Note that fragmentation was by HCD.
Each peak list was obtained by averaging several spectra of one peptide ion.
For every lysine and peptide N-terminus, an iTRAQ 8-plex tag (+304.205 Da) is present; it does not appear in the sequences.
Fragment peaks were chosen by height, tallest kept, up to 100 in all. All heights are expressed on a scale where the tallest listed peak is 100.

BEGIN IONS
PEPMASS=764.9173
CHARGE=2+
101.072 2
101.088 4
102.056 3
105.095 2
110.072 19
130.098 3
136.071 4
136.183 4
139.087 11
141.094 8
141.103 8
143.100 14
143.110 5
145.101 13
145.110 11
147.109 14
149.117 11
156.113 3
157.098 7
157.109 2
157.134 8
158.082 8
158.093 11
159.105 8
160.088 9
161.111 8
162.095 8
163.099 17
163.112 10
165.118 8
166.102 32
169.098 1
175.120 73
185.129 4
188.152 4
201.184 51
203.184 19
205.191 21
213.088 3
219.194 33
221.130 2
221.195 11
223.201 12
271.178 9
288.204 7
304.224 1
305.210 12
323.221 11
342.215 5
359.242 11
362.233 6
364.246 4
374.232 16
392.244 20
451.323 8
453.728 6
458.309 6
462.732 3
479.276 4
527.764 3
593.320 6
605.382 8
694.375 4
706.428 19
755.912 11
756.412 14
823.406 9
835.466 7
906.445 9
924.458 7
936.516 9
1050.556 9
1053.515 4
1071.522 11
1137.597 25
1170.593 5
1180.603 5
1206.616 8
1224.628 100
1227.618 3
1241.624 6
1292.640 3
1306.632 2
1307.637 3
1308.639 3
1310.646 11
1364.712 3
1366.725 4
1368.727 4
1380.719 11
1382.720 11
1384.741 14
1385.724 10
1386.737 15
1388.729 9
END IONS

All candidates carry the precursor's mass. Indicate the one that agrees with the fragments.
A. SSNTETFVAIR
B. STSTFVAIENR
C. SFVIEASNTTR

(A)

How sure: confident
Fragment assignments:
mz,ion
1224.628,b9-NH3
175.120,y1
1137.597,y10
392.244,b1
706.428,y6
756.412,parent-NH3++
305.210,cleaved tag
755.912,parent-H2O++
359.242,y3
158.093,y1-NH3
1071.522,b7
936.516,y8
1050.556,y9
271.178,y2-NH3
906.445,b6-H2O
823.406,b5
605.382,y5
157.134,internal AI-CO
835.466,y7
924.458,b6
288.204,y2
1241.624,b9
593.320,b3
458.309,y4
342.215,y3-NH3
1170.593,b8
479.276,b2
694.375,b4
364.246,a1
185.129,internal AI
1053.515,b7-H2O
102.056,imm. E
157.109,y1-H2O